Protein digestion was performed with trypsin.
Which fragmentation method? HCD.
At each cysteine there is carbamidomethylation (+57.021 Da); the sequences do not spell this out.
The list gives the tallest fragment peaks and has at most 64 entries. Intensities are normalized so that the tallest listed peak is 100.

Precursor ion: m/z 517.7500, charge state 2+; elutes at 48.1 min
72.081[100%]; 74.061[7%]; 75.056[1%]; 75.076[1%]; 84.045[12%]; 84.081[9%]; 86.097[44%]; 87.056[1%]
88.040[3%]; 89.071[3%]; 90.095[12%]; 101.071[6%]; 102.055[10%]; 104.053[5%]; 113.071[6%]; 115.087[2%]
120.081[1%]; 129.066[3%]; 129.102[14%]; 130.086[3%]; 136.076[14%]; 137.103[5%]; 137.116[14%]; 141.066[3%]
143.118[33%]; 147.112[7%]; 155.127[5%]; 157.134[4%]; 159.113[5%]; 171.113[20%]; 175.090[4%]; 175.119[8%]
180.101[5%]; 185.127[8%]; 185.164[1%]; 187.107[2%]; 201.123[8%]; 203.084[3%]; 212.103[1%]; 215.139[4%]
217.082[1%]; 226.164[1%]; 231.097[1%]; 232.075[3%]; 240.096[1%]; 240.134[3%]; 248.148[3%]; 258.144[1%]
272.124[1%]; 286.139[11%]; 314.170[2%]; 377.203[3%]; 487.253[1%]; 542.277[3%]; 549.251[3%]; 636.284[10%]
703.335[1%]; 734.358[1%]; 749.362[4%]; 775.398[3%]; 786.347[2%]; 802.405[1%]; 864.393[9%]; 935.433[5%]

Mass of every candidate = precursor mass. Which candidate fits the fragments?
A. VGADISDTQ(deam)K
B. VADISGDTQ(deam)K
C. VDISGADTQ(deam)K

B, which is VADISGDTQ(deam)K.

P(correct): 90%
Fragment matches: 147.112 y1 | 377.203 y3 | 549.251 y5 | 636.284 y6 | 749.362 y7 | 864.393 y8 | 935.433 y9 | 171.113 b2 | 286.139 b3 | 129.102 y1-H2O | 130.086 y1-NH3 | 143.118 a2 | 258.144 a3 | 201.123 internal IS | 217.082 internal DT | 231.097 internal TQ(deam) | 72.081 immonium V | 74.061 immonium T | 84.081 immonium K-NH3 | 86.097 immonium L/I | 88.040 immonium D